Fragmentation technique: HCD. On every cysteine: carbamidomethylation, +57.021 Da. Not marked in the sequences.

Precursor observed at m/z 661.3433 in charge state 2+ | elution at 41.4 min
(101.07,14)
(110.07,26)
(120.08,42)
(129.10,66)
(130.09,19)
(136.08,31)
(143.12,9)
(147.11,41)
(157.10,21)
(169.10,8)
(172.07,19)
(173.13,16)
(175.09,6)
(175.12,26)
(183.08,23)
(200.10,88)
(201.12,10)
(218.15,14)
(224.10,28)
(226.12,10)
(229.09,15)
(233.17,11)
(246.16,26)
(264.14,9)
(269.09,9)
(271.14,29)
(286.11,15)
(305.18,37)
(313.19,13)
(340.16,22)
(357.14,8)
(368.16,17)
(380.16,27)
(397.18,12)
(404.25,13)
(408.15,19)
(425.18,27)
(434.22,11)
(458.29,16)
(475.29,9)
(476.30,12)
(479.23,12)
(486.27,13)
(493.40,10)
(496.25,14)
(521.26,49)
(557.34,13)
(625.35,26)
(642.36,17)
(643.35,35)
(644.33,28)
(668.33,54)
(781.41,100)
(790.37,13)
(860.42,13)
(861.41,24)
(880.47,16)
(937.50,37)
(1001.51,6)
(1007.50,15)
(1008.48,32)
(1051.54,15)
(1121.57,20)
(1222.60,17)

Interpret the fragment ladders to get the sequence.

In neutral form, the 2+ precursor at m/z 661.3433 has a mass of 1320.672 Da.

In the y series, reading runs from the C-terminus and begins at water plus a proton (19.018):
y1 147.11: +128.09 = K
y2 218.15: +71.04 = A
y3 305.18: +87.03 = S
y4 434.22: +129.04 = E
y5 521.26: +87.04 = S
y6 668.33: +147.07 = F
y7 781.41: +113.08 = L/I
y8 880.47: +99.06 = V
y9 937.50: +57.03 = G
y10 1051.54: +114.04 = N
y12 1222.60: +171.06 = a gap consistent with G + N
MH+ minus the last y ion: 99.08 = V

We read the b series from the N-terminus, starting from a proton (1.007):
b 157.10: +156.09 = a gap consistent with R, or G + V
b 271.14: +114.04 = N

The complement of y 1222.60 lies 57.01 from b 157.10: G

The sequence assigned to this spectrum is VGNNGVLFSESAK, and its computed mass is 1320.667 Da. These steps cannot tell L from I.

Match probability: 0.99
Marked peaks: 120.08 (Imm-F); 129.10 (a2); 130.09 (y1-NH3); 147.11 (y1); 157.10 (b2); 172.07 (int. GN); 201.12 (y2-NH3); 218.15 (y2); 229.09 (int. NN); 271.14 (b3); 286.11 (int. GNN); 305.18 (y3); 368.16 (b4-NH3); 425.18 (b5-NH3); 434.22 (y4); 521.26 (y5); 668.33 (y6); 781.41 (y7); 880.47 (y8); 937.50 (y9); 1051.54 (y10); 1222.60 (y12)